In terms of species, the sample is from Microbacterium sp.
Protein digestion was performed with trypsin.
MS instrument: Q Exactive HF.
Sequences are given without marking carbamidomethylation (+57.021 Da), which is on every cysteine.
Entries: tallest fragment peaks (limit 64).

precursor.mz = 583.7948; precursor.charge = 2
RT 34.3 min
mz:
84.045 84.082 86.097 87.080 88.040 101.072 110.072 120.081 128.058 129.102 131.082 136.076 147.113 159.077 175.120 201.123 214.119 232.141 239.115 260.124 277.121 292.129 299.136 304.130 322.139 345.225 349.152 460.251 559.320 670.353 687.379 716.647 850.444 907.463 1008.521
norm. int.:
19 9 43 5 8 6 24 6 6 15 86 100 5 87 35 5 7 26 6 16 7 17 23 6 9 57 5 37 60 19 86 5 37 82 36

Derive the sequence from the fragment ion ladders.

Precursor neutral mass is 1165.575 Da (m/z 583.7948, charge state 2+).

Take water plus a proton (19.018) as the start and read the y series from the C-terminus:
y1 175.120: +156.102 = R
y2 232.141: +57.021 = G
y3 345.225: +113.084 = L/I
y4 460.251: +115.026 = D
y5 559.320: +99.069 = V
y6 687.379: +128.059 = Q
y7 850.444: +163.065 = Y
y8 907.463: +57.019 = G
y9 1008.521: +101.058 = T
MH+ - last y ion: 158.06 = a gap consistent with A + S, or G + T

b-ion ladder, read starting at the N-terminus, from a single proton (1.007):
b2 159.077: +158.070 = a gap consistent with A + S, or G + T
b3 260.124: +101.047 = T

These singly charged ions give only part of the sequence: (158.070 Da)TGYQVDLGR. L stands for leucine or isoleucine, which have the same mass.

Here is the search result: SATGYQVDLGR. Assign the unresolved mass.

The gap of 158.070 is SA, calculated 158.069.
The whole peptide comes to 1165.573 Da, against 1165.575 measured.

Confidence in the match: 0.99
Identified fragments:
m/z 84.045: immonium Q-NH3
m/z 86.097: immonium L/I
m/z 88.040: immonium D
m/z 101.072: immonium Q
m/z 131.082: a2
m/z 136.076: immonium Y
m/z 159.077: b2
m/z 175.120: y1
m/z 232.141: y2
m/z 260.124: b3
m/z 292.129: internal-YQ
m/z 299.136: b4-H2O
m/z 304.130: internal-TGY-H2O
m/z 322.139: internal-TGY
m/z 345.225: y3
m/z 349.152: internal-GYQ
m/z 460.251: y4
m/z 559.320: y5
m/z 670.353: y6-NH3
m/z 687.379: y6
m/z 850.444: y7
m/z 907.463: y8
m/z 1008.521: y9